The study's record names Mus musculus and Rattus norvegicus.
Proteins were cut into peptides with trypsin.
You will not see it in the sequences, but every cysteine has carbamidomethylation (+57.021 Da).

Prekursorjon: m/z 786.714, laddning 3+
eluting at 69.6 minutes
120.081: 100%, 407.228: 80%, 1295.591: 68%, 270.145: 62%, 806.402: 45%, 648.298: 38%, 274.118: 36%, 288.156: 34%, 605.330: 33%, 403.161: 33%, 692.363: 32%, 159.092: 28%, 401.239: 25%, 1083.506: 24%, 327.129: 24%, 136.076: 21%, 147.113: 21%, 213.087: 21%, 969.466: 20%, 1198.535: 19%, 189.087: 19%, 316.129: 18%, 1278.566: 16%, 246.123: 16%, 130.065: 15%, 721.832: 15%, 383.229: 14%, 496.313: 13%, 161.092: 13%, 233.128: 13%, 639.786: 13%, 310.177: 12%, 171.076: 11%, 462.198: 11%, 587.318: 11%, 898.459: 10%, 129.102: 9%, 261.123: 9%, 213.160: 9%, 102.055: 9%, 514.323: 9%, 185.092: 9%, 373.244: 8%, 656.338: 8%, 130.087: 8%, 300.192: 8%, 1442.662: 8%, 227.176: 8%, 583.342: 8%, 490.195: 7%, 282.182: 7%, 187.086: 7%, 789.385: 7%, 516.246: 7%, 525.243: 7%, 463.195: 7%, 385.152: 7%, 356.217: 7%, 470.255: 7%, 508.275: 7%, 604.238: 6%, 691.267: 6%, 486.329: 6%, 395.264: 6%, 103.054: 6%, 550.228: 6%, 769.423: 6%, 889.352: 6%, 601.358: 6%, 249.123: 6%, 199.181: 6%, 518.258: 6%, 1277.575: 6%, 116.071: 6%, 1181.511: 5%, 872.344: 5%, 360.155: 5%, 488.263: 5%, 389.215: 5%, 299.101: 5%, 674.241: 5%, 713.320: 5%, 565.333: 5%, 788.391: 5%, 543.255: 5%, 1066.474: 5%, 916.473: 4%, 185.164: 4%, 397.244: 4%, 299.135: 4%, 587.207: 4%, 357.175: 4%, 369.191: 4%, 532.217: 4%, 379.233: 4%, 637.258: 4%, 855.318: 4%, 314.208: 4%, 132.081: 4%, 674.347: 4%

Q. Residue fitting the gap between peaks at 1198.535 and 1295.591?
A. gap=97.056; residue=proline (P); residue mass=97.053

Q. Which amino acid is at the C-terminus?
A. Lysine, symbol K.

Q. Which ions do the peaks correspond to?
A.
- 147.113: y1
- 310.177: y2
- 407.228: y3
- 508.275: y4
- 605.330: y5
- 692.363: y6
- 806.402: y7
- 969.466: y8
- 1083.506: y9
- 1198.535: y10
- 1295.591: y11
- 648.298: y11²⁺
- 1442.662: y12
- 721.832: y12²⁺
- 189.087: b2
- 288.156: b3
- 401.239: b4
- 514.323: b5
- 601.358: b6
- 916.473: b8
- 129.102: y1-H2O
- 130.087: y1-NH3
- 587.318: y5-H2O
- 674.347: y6-H2O
- 788.391: y7-H2O
- 789.385: y7-NH3
- 1066.474: y9-NH3
- 1181.511: y10-NH3
- 1277.575: y11-H2O
- 1278.566: y11-NH3
- 639.786: y11-NH3²⁺
- 713.320: y12-NH3²⁺
- 171.076: b2-H2O
- 270.145: b3-H2O
- 383.229: b4-H2O
- 496.313: b5-H2O
- 583.342: b6-H2O
- 769.423: b7-H2O
- 898.459: b8-H2O
- 161.092: a2
- 373.244: a4
- 486.329: a5
- 185.092: internal SP
- 185.164: internal VL-CO
- 199.181: internal LL-CO
- 213.087: internal PD
- 213.160: internal VL
- 227.176: internal LL
- 233.128: internal PY-CO
- 246.123: internal SW-CO
- 261.123: internal PY
- 274.118: internal SW
- 282.182: internal SVL-H2O
- 299.135: internal NSP
- 300.192: internal SVL
- 314.208: internal LLS
- 316.129: internal WE
- 327.129: internal PDN
- 360.155: internal FPD
- 385.152: internal SWE-H2O
- 403.161: internal SWE
- 462.198: internal YNSP
- 463.195: internal WEF
- 490.195: internal PDNY
- 516.246: internal LSWE
- 550.228: internal SWEF
- 604.238: internal PDNYN
- 691.267: internal PDNYNS
- 102.055: Imm-E
- 120.081: Imm-F
- 136.076: Imm-Y
- 159.092: Imm-W

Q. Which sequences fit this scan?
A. TSVLLSWEFPDNYNSPTPYK
Match probability: 99%

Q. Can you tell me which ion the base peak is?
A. m/z 120.081 is assigned as Imm-F, that is, the immonium ion of phenylalanine.

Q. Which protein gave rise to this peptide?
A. Receptor-type tyrosine-protein phosphatase S (Ptprs, B0V2N1, Mus musculus), residues 1023 to 1042; number of other genes with the same peptide: 4.

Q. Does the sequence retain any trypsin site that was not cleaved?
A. Zero.